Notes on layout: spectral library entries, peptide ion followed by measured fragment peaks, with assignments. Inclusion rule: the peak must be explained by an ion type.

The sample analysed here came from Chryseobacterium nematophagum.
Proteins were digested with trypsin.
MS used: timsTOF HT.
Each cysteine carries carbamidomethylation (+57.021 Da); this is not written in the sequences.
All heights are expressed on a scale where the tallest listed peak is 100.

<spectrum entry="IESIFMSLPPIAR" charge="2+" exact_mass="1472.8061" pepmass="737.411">
<MZ>312.157 330.166 348.190 425.244 443.247 456.288 477.233 536.319 553.347 562.323 572.312 590.323 607.348 666.427 693.360 703.349 721.356 753.461 790.379 808.386 866.494 884.501 903.470 1031.569 1144.648 1145.656 1213.673 1231.688 1360.728</MZ>
<abundance>9 14 5 9 6 2 6 4 100 8 3 2 4 23 2 4 2 71 6 2 3 61 3 63 2 3 4 14 2</abundance>
<assignment>"b3-H2O" "b3" "int. SIF" "b4-H2O" "b4" "y4" "int. ESIF" "y5-NH3" "y5" "a5" "b5-H2O" "b5" "y11-H2O^2" "y6" "a6" "b6-H2O" "b6" "y7" "b7-H2O" "b7" "y8-H2O" "y8" "b8-H2O" "y9" "y10" "y10 isotope" "y11-H2O" "y11" "y12"</assignment>
</spectrum>
Estimated probability: 0.99

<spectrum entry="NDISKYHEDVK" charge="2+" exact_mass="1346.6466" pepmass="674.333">
<MZ>230.078 246.179 326.133 343.161 361.210 459.735 490.252 503.250 608.311 627.305 665.319 721.351 790.370 918.460 987.439 987.485 1005.500 1085.458 1102.478 1118.588 1173.551 1184.518 1201.549 1233.616 1347.656</MZ>
<abundance>1 3 1 3 2 1 3 1 2 6 7 2 6 2 3 2 12 2 12 12 4 1 4 7 100</abundance>
<assignment>"b2" "y2" "b3-NH3" "b3" "y3" "y7^2" "y4" "y8^2" "y10-H2O^2" "y5" "p-H2O^2" "b6" "y6" "y7" "b8" "y8-H2O" "y8" "b9-NH3" "b9" "y9" "a10" "b10-NH3" "b10" "y10" "p"</assignment>
</spectrum>
Estimated probability: 0.99